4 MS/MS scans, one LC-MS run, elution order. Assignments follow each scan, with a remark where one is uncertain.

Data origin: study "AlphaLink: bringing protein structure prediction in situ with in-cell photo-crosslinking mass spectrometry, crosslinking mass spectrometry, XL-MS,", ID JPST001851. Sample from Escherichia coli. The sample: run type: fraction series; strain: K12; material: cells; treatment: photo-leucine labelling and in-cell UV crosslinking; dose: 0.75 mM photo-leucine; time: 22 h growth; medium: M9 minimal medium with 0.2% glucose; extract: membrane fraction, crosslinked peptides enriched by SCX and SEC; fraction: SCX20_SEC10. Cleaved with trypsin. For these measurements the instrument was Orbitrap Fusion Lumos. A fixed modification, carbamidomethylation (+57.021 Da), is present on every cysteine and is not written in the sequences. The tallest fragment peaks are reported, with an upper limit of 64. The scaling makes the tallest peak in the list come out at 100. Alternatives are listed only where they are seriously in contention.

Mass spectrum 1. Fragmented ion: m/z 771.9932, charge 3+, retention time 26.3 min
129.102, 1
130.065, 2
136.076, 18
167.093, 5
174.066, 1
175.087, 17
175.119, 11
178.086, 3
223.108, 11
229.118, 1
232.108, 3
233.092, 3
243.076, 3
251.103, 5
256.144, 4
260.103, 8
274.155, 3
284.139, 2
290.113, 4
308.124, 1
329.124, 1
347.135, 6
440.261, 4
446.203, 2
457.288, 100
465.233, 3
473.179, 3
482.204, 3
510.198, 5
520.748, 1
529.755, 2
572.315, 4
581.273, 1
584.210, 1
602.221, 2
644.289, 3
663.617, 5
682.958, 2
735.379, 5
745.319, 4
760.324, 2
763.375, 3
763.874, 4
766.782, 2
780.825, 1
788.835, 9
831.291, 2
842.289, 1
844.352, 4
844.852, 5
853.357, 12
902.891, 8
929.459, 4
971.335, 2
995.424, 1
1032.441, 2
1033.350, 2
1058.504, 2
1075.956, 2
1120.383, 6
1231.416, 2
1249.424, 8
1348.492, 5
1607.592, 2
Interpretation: no confident match

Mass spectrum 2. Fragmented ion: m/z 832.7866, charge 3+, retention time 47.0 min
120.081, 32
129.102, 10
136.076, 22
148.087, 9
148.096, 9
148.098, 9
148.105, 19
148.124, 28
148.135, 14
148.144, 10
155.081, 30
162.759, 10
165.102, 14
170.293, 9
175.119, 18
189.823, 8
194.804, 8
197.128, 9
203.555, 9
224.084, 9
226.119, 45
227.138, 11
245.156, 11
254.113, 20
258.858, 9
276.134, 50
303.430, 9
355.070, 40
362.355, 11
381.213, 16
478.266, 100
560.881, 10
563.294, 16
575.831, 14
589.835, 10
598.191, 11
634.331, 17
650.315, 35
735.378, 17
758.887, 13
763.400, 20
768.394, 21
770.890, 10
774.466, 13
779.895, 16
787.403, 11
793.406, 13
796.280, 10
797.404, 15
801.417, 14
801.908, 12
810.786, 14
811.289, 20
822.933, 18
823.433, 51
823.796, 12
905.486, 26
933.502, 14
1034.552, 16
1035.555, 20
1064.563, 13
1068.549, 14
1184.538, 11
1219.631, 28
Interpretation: no confident match

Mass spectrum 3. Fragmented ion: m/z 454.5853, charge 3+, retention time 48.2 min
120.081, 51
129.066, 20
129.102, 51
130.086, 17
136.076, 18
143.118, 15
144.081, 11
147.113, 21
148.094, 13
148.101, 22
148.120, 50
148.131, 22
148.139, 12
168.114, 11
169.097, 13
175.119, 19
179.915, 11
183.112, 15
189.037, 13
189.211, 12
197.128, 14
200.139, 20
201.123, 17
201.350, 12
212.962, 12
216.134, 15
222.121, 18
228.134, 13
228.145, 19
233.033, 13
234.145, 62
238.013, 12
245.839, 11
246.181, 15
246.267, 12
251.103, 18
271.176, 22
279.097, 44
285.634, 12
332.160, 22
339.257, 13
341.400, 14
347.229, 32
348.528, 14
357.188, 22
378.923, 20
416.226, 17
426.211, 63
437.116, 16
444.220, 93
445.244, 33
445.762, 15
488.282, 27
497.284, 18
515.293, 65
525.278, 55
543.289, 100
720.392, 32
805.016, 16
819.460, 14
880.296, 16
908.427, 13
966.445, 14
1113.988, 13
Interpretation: unknown

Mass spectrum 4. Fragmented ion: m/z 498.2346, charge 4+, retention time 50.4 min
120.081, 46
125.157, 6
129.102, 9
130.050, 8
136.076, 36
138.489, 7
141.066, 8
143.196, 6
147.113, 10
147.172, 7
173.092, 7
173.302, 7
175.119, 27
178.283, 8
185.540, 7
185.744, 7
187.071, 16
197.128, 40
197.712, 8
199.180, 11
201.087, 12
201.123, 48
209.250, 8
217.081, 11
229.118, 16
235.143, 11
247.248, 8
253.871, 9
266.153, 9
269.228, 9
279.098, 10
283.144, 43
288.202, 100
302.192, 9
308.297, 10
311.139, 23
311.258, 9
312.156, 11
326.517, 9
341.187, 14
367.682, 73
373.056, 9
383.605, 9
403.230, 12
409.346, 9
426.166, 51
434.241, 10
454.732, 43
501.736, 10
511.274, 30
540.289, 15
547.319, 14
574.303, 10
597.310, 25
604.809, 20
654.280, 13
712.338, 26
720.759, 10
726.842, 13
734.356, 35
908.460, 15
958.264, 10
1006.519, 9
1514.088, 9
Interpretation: unknown